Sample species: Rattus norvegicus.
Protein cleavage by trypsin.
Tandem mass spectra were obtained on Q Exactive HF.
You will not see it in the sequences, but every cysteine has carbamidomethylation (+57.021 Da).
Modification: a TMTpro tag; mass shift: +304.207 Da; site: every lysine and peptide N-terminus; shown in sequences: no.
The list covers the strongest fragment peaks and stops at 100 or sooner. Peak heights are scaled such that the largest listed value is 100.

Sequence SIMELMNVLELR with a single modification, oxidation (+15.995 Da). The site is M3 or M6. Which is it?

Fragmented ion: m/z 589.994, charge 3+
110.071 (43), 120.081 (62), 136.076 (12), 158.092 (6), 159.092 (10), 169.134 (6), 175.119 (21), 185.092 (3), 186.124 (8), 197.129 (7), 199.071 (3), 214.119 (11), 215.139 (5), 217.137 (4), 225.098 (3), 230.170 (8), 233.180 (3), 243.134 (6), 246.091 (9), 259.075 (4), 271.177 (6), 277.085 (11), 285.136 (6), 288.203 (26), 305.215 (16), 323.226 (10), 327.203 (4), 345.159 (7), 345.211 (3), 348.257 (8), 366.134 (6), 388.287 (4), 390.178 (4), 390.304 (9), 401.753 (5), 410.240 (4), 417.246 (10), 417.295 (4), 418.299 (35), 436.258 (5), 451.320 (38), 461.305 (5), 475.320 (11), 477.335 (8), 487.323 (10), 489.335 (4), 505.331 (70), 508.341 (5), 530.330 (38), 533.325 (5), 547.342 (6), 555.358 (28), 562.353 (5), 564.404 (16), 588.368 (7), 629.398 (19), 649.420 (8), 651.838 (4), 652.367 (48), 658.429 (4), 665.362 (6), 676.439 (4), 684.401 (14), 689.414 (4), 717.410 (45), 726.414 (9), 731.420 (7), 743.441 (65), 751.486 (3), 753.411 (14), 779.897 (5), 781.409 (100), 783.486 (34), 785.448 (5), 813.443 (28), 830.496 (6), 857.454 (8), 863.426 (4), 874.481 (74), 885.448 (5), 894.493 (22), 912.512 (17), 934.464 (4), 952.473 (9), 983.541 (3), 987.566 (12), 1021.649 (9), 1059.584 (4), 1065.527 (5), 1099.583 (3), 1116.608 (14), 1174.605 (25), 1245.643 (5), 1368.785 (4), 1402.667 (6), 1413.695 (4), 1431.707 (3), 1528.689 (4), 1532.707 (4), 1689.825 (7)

The modified site is M3, giving SIM(ox)ELMNVLELR. Evidence: b3 at 652.367, b4 at 781.409 and y7 at 874.481. Fits M3. Does not fit M6.

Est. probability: 98%
Peak assignments:
y1 175.119
y2 288.203
y3 417.246
y4 530.330
y5 629.398
y6 743.441
y7 874.481
y8 987.566
y9 1116.608
b2 505.331
b3 652.367
b4 781.409
b5 894.493
y1-NH3 158.092
y2-NH3 271.177
y6-NH3 726.414
y7-NH3 857.454
y9-NH3 1099.583
y10-H2O 1245.643
b2-H2O 487.323
b3-CH4SO 588.368
b4-CH4SO 717.410
b5-CH4SO 830.496
a2 477.335
a4 753.411
internal NV-CO 186.124
internal NV 214.119
internal EL-CO 215.139
internal EL 243.134
internal MN 246.091
internal M(ox)E-H2O 259.075
internal M(ox)E 277.085
internal NVL 327.203
internal MNV 345.159
tag ion 305.215